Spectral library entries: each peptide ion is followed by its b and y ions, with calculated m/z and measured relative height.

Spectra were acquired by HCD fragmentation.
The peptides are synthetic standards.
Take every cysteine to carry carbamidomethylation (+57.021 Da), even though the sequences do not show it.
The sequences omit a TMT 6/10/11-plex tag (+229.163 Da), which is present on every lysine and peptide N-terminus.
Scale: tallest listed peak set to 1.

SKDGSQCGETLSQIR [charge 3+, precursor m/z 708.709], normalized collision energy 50
[175.1190,1.000] (y1)
[288.2030,0.170] (y2)
[317.2022,0.240] (b1)
[337.7337,0.040] (b2++)
[395.2472,0.640] (b3++)
[416.2616,0.100] (y3)
[423.7579,0.150] (b4++)
[467.2739,0.210] (b5++)
[503.2936,0.200] (y4)
[531.3032,0.220] (b6++)
[611.3185,0.140] (b7++)
[616.3777,0.130] (y5)
[639.8293,0.190] (b8++)
[674.4601,0.020] (b2)
[704.3506,0.200] (b9++)
[717.4254,0.200] (y6)
[754.8744,0.030] (b10++)
[789.4871,0.090] (b3)
[846.4680,0.070] (y7)
[903.4894,0.140] (y8)
[933.5406,0.040] (b5)
[975.5038,0.020] (b14++)
[1061.5991,0.040] (b6)
[1063.5200,0.090] (y9)
[1191.5786,0.020] (y10)
[1278.6107,0.020] (y11)
[1335.6321,0.140] (y12)
[1407.6938,0.010] (b9)
[1450.6591,0.010] (y13)

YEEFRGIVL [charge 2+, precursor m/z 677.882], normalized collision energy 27
[132.1019,0.020] (y1)
[231.1703,0.210] (y2)
[393.2336,0.140] (b1)
[477.7478,0.450] (b5++)
[506.2585,0.050] (b6++)
[522.2761,0.170] (b2)
[557.3770,0.020] (y5)
[562.8005,0.330] (b7++)
[612.3347,1.000] (b8++)
[651.3187,0.520] (b3)
[704.4454,0.510] (y6)
[798.3871,0.030] (b4)
[833.4880,0.100] (y7)
[962.5306,0.070] (y8)

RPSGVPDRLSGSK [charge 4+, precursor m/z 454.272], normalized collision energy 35
[193.6393,0.100] (b1++)
[232.1575,0.030] (y2++)
[242.1657,0.010] (b2++)
[285.6817,0.020] (b3++)
[314.1924,0.100] (b4++)
[363.5469,0.110] (y8+++)
[363.7266,0.250] (b5++)
[365.5471,0.150] (b8+++)
[376.2757,0.150] (y1)
[386.2713,0.050] (b1)
[403.2418,0.020] (b9+++)
[412.2530,0.020] (b6++)
[432.2525,0.020] (b10+++)
[438.7769,0.370] (y6++)
[451.2596,0.010] (b11+++)
[463.3078,0.130] (y2)
[469.7665,0.510] (b7++)
[476.9384,0.020] (y12+++)
[480.2703,0.030] (b12+++)
[496.2903,0.090] (y7++)
[520.3292,0.280] (y3)
[544.8167,1.000] (y8++)
[547.8170,0.020] (b8++)
[594.3509,0.060] (y9++)
[607.3613,0.350] (y4)
[622.8616,0.100] (y10++)
[627.3776,0.030] (b4)
[666.3777,0.060] (y11++)
[714.9041,0.170] (y12++)
[719.9019,0.020] (b12++)
[720.4453,0.140] (y5)
[726.4460,0.060] (b5)
[938.5257,0.020] (b7)

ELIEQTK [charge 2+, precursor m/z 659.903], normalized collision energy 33
[359.2128,1.000] (b1)
[376.2757,0.520] (y1)
[472.2969,0.970] (b2)
[477.3234,0.400] (y2)
[585.3809,0.570] (b3)
[605.3820,0.460] (y3)
[714.4235,0.430] (b4)
[734.4246,0.700] (y4)
[842.4821,0.270] (b5)
[847.5087,0.350] (y5)
[943.5298,0.110] (b6)
[960.5927,0.360] (y6)

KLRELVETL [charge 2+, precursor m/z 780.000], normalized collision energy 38
[132.1019,0.070] (y1)
[233.1496,0.210] (y2)
[493.3316,0.280] (b4++)
[549.8736,0.270] (b5++)
[587.4281,0.170] (b1)
[599.4078,0.240] (b6++)
[663.9291,1.000] (b7++)
[714.4529,0.350] (b8++)
[859.4883,0.060] (y7)
[972.5724,0.100] (y8)
[1098.7400,0.040] (b5)
[1197.8083,0.030] (b6)
[1326.8510,0.050] (b7)

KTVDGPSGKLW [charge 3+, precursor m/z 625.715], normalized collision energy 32
[205.0972,0.010] (y1)
[294.2177,0.020] (b1++)
[318.1812,0.010] (y2)
[344.7415,0.060] (b2++)
[394.2757,0.100] (b3++)
[451.7892,1.000] (b4++)
[458.7763,0.030] (y6++)
[480.2999,0.110] (b5++)
[528.8263,0.030] (b6++)
[572.3423,0.030] (b7++)
[587.4281,0.020] (b1)
[600.8531,0.020] (b8++)
[675.4391,0.020] (y3)
[688.4758,0.010] (b2)
[732.4606,0.050] (y4)
[779.4820,0.010] (b9++)
[787.5442,0.020] (b3)
[819.4926,0.050] (y5)
[902.5712,0.090] (b4)
[916.5453,0.050] (y6)
[959.5926,0.030] (b5)
[973.5668,0.460] (y7)
[1088.5938,0.070] (y8)
[1187.6622,0.020] (y9)
[1288.7098,0.020] (y10)

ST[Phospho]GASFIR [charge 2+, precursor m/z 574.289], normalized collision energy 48
[175.1190,1.000] (y1)
[288.2030,0.120] (y2)
[317.2022,0.160] (b1)
[435.2714,0.070] (y3)
[498.2162,0.040] (b2)
[522.3035,0.060] (y4)
[555.2377,0.030] (b3)
[593.3406,0.040] (y5)
[626.2748,0.040] (b4)
[650.3621,0.160] (y6)

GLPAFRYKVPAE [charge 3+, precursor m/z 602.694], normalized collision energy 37
[148.0604,0.070] (y1)
[219.0975,0.110] (y2)
[287.1917,0.310] (b1)
[316.1503,0.710] (y3)
[400.2757,1.000] (b2)
[415.2187,0.090] (y4)
[436.2712,0.190] (b6++)
[497.3285,0.050] (b3)
[546.3242,0.080] (y7++)
[568.3656,0.820] (b4)
[619.8584,0.050] (y8++)
[696.4318,0.080] (b8++)
[703.9033,0.750] (y10++)
[715.4340,0.210] (b5)
[745.9660,0.100] (b9++)
[760.4454,0.350] (y11++)
[772.4766,0.130] (y5)
[935.5400,0.250] (y6)
[1034.5985,0.090] (b7)
[1406.7993,0.070] (y10)

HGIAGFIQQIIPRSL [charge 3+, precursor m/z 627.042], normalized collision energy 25
[110.0706,0.010] (immonium H)
[269.1710,0.020] (b3++)
[304.6895,0.030] (b4++)
[333.2003,0.140] (b5++)
[375.2350,0.030] (y3)
[406.7345,0.580] (b6++)
[413.7609,0.030] (y7++)
[463.2765,0.350] (b7++)
[472.2878,0.850] (y4)
[477.7902,0.100] (y8++)
[527.3058,0.600] (b8++)
[537.3347,0.030] (b3)
[585.3719,0.500] (y5)
[591.3351,1.000] (b9++)
[608.3718,0.080] (b4)
[647.8771,0.540] (b10++)
[665.3932,0.080] (b5)
[698.4559,0.460] (y6)
[704.4191,0.170] (b11++)
[812.4617,0.270] (b6)
[826.5145,0.480] (y7)
[925.5457,0.240] (b7)
[954.5731,0.330] (y8)
[1053.6042,0.070] (b8)

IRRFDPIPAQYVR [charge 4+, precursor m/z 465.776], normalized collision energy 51
[175.1190,0.570] (y1)
[219.1570,0.160] (b3+++)
[250.1813,0.060] (b2++)
[268.1798,0.090] (b4+++)
[274.1874,0.210] (y2)
[306.5221,1.000] (b5+++)
[328.2319,0.140] (b3++)
[338.8730,0.090] (b6+++)
[343.2543,0.100] (b1)
[401.7661,0.190] (b4++)
[437.2507,0.240] (y3)
[459.2796,0.600] (b5++)
[499.3554,0.070] (b2)
[507.8059,0.050] (b6++)
[565.3093,0.190] (y4)
[636.3464,0.210] (y5)
[733.3992,0.210] (y6)

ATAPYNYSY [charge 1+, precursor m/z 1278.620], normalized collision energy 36
[269.1132,0.020] (y2)
[301.2073,0.440] (b1)
[402.2550,1.000] (b2)
[473.2921,0.790] (b3)
[570.3448,0.100] (b4)
[733.4082,0.110] (b5)
[806.3356,0.010] (y6)
[847.4511,0.170] (b6)
[1010.5145,0.030] (b7)

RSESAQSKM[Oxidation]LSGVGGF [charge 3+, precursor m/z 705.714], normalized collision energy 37
[166.0863,1.000] (y1)
[193.6393,0.030] (b1++)
[223.1077,0.390] (y2)
[237.1553,0.020] (b2++)
[280.1292,0.200] (y3)
[301.6766,0.090] (b3++)
[345.1926,0.050] (b4++)
[379.1976,0.030] (y4)
[380.7112,0.040] (b5++)
[386.2713,0.050] (b1)
[436.2191,0.030] (y5)
[444.7405,0.100] (b6++)
[488.2565,0.070] (b7++)
[602.3459,0.050] (b3)
[666.8854,0.270] (b8++)
[689.3780,0.040] (b4)
[740.4031,0.090] (b9++)
[760.4151,0.050] (b5)
[796.9452,0.040] (b10++)
[840.4612,0.050] (b11++)
[868.9719,0.150] (b12++)
[888.4736,0.040] (b6)
[918.5061,0.030] (b13++)
[947.0168,0.040] (b14++)
[975.5057,0.030] (b7)

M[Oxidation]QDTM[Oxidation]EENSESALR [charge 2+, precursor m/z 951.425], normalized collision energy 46
[175.1190,1.000] (y1)
[288.2030,0.100] (y2)
[359.2401,0.170] (y3)
[377.2056,0.100] (b1)
[446.2722,0.540] (y4)
[505.2642,0.050] (b2)
[575.3148,0.150] (y5)
[591.2588,0.020] (y10++)
[620.2911,0.050] (b3)
[662.3468,0.130] (y6)
[721.3388,0.050] (b4)
[776.3897,0.270] (y7)
[868.3742,0.020] (b5)
[905.4323,0.230] (y8)
[1034.4749,0.120] (y9)
[1181.5103,0.030] (y10)
[1397.5850,0.020] (y12)